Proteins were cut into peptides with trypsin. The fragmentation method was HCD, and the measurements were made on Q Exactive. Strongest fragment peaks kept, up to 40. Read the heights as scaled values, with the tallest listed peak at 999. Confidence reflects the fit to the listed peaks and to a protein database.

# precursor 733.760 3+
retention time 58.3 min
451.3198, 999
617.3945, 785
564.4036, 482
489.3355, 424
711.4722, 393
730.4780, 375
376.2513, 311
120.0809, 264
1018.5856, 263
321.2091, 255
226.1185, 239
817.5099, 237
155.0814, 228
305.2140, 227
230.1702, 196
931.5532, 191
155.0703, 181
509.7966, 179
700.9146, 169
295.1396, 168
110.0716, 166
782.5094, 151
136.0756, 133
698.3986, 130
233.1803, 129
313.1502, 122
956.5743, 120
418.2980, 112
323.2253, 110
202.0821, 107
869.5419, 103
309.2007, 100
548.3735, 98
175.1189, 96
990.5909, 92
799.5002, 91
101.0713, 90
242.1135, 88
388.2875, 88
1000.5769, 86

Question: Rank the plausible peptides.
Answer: [TMTpro]-ALQLSNSPGASSAFLK[TMTpro] (almost certain, 99%)

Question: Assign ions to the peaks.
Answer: 451.3198 = y1+, 617.3945 = b3+, 564.4036 = y2+, 489.3355 = b2+, 711.4722 = y3+, 730.4780 = b4+, 376.2513 = b1+, 120.0809 = Imm-F, 1018.5856 = b7+, 226.1185 = internal PGA, 817.5099 = b5+, 155.0814 = internal PG, 305.2140 = cleaved tag, 931.5532 = b6+, 782.5094 = y4+, 313.1502 = internal SPGA, 956.5743 = y6+, 202.0821 = internal SN, 869.5419 = y5+, 990.5909 = a7+, 799.5002 = b5-H2O+, 101.0713 = Imm-Q, 242.1135 = internal SPG, 1000.5769 = b7-H2O+